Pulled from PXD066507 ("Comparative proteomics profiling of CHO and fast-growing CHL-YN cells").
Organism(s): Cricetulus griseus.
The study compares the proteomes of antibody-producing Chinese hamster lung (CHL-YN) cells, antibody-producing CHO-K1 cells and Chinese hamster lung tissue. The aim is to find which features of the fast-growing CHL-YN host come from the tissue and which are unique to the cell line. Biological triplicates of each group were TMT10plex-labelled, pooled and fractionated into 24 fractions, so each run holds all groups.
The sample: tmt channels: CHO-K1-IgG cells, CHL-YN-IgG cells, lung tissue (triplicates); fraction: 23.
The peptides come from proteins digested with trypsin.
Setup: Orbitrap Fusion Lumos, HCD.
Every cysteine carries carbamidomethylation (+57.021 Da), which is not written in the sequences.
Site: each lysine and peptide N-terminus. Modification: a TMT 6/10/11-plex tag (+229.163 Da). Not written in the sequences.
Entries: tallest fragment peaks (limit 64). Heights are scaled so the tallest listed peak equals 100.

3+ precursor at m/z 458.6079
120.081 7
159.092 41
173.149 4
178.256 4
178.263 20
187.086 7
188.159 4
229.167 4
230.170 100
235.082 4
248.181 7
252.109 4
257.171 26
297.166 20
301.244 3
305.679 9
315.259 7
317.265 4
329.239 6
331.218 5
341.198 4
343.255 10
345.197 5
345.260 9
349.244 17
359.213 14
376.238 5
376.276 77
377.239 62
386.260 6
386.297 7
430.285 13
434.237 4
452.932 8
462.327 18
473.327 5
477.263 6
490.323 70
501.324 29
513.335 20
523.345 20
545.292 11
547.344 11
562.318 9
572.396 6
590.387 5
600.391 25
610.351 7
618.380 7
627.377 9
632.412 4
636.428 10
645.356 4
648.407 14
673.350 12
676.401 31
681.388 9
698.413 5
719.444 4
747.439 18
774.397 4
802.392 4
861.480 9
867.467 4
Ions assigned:
imm(F) 120.081
imm(W) 159.092
whole tag 230.170
internal NH 252.109
y2^2 257.171
y3-NH3^2 305.679
y4-NH3^2 341.198
a1 349.244
y1 376.276
b1 377.239
y5-NH3^2 434.237
precursor-NH3^3 452.932
a2 462.327
b2 490.323
y2 513.335
y3-NH3 610.351
y3 627.377
a3 648.407
b3 676.401
y4-NH3 681.388
y4 698.413
a4 719.444
b4 747.439
b5 861.480
y5-NH3 867.467
Peptide candidates: {"FIWANHK": "almost certain, 99%"}
Modifications: only the fixed ones
Mass error: -0.2 ppm
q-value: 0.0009
Source protein: NADH dehydrogenase [ubiquinone] 1 alpha subcomplex subunit 12 (Ndufa12, A0A8C2N3G4)